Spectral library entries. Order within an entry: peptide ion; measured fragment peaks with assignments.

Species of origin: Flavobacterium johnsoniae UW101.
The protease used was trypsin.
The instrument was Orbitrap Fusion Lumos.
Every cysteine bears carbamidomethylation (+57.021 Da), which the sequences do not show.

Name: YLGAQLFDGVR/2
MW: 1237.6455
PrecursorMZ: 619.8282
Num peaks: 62
120.0801 5 F immonium
129.0654 2 int GA
129.1016 7
136.0750 57 Y immonium
143.1171 1 int LG-CO
147.1123 2
159.0909 1
171.1123 4 int LG
175.1182 9 y1
181.0970 1
195.0399 1
197.1277 1
198.0867 2
200.1024 2 int AQ
201.1223 1
215.1379 2
216.0968 2
226.1179 1
242.1494 3 int QL
243.1451 1
248.1603 1
249.1590 59 a2
257.1238 5 int GAQ
274.1862 1 y2
277.1539 19 b2
292.1650 3
297.1551 1 y5++
303.1698 2
311.1707 4
314.1820 2 y3-NH3
329.1809 3
331.2080 34 y3
334.1755 14 b3
370.2083 2 int LGAQ
373.1862 1
375.1667 2
377.2182 2 a4
405.2116 2 b4
406.2070 3
408.7198 2 y7-H2O++
422.2382 1
429.2086 2 y4-NH3
446.2347 5 y4
467.2592 2
468.2455 1
485.2713 3
488.2470 1
505.3109 2
507.2555 1
538.2995 1 y10++
576.2758 2 y5-NH3
592.3427 2
593.3026 19 y5
602.3278 4
706.3855 26 y6
816.4359 3 y7-H2O
817.4185 6 y7-NH3
834.4435 17 y7
905.4806 8 y8
945.4763 5 y9-NH3
962.5018 100 y9
1075.5802 6 y10
Probability: 99%

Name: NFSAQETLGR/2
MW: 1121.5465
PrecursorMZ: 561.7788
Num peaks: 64
110.0704 4
112.6760 2
115.0859 6
120.0800 24 F immonium
129.1015 16
130.0645 5
135.9805 2
136.0749 8
140.9833 2
143.0809 3
147.1123 5
157.1328 5
170.8699 2
173.1281 4
175.0857 8
175.1182 4 y1
185.1283 3
201.1223 4
207.1120 4
216.0972 8
217.0960 11
230.2784 2
232.1394 5 y2
234.1229 58 a2
244.0929 3
245.0910 5 b2-NH3
253.6378 3
262.1176 18 b2
281.1949 3
284.2208 2
287.4540 2
298.1783 3
314.1123 3
315.0966 3
321.0596 4
328.1969 3 y3-NH3
331.1384 5 b3-H2O
349.1497 4 b3
393.8839 3
446.2714 8 y4
522.2658 5
531.2285 3
531.2707 10
540.2766 5
575.3123 20 y5
603.3006 3
662.3506 7
685.3590 7 y6-H2O
686.3459 8 y6-NH3
703.3715 16 y6
708.3946 10
770.3708 4
774.4077 32 y7
823.4993 11
838.5113 5
843.4312 3 y8-H2O
844.4208 5 y8-NH3
861.4389 100 y8
864.4891 3
915.5098 6
921.4621 3
979.5051 4
1009.5190 3
1018.4904 12
Probability: 99%

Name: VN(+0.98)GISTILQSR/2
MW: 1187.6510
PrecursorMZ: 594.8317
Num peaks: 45
109.7779 2
110.0708 6
118.0598 2
118.4675 3
120.0802 7
129.1017 5
129.1767 3
136.0749 6
143.1171 4
144.4078 3
147.1121 3
147.1369 3
175.1186 8 y1
184.0931 3
185.5841 3
198.9373 3
212.1044 3
215.1014 6 b2
248.1923 3
258.1440 11 int GIS
262.2086 4
272.1237 11 b3
286.1393 13 int N(+0.98)GI
303.1423 4
314.6241 4
339.2031 8
340.1844 4
357.2125 22
389.9204 4
390.2084 10 y3
478.3602 4
503.2925 26 y4
616.3776 18 y5
627.3793 6
672.7001 4
717.4241 30 y6
768.4379 6
774.4492 7
804.4553 100 y7
881.9872 4
917.5369 12 y8
972.6619 5
974.5614 17 y9
1004.4708 5
1089.5864 31 y10
Probability: 99%

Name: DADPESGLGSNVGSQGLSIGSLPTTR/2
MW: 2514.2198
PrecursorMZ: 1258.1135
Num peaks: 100
159.0750 3 a2
175.1180 12 y1
185.0912 3 int DP-CO
187.0708 2 b2
199.1068 9 int PT
213.0858 3 int DP
227.1017 21 int PE
244.1287 2 int VGS
258.1439 2 int SGL
259.1389 2 y2-NH3
276.1655 6 y2
296.1231 6 int PES-H2O
302.0977 3 b3
312.1177 3
314.1335 16 int PES
342.1281 5 int DPE
353.1438 3
358.1719 3 int GSNV
369.1765 2
370.1706 2
371.1552 6 a4
377.2137 3 y3
388.1809 4
399.1497 3 b4
412.1804 3
429.1605 3 int DPES
438.2325 2
444.2073 2
456.2458 11
457.2399 10 y4-NH3
466.2264 2
468.1707 4
474.2656 97 y4
481.2032 3
484.2396 7 int PESGL
510.1821 3 b5-H2O
523.2492 4
528.1913 2 b5
541.2607 3 int PESGLG
559.2341 4
567.1993 2
587.3497 17 y5
597.2956 3
598.2826 2
599.2645 5
610.2836 3
615.2232 3 b6
615.3086 6
628.2925 4
654.2343 6 b7-H2O
656.2892 2
672.2456 10 b7
674.3802 10 y6
715.3986 3
724.3238 5
725.3093 4
731.4027 65 y7
742.3356 6
743.3256 2
767.3185 4 b8-H2O
783.3679 2
785.3283 21 b8
823.3906 5
824.3376 2 b9-H2O
841.4016 12
842.3458 5 b9
844.4850 21 y8
913.5015 3 y9-H2O
929.3860 4 b10
931.5178 52 y9
956.4286 3
1025.4113 3 b11-H2O
1043.4232 3 b11
1044.6003 10 y10
1089.5626 2
1099.0626 4 y23-NH3++
1101.6221 47 y11
1107.5695 3 y23++
1108.0712 7 y23++ M+1
1113.5050 2
1124.4844 3 b12-H2O
1125.4696 4 b12-NH3
1142.4934 7 b12
1211.6631 3 y12-H2O
1212.6583 5 y12-NH3
1229.6785 17 y12
1316.7130 21 y13
1355.7207 8 y14-H2O
1373.7335 100 y14
1472.8020 23 y15
1569.8235 3 y16-NH3
1586.8423 19 y16
1673.8755 14 y17
1696.8179 3
1712.8923 2 y18-H2O
1713.8829 6 y18-NH3
1730.8966 37 y18
1843.9799 6 y19
1901.0033 8 y20
1988.0261 5 y21
Probability: 99%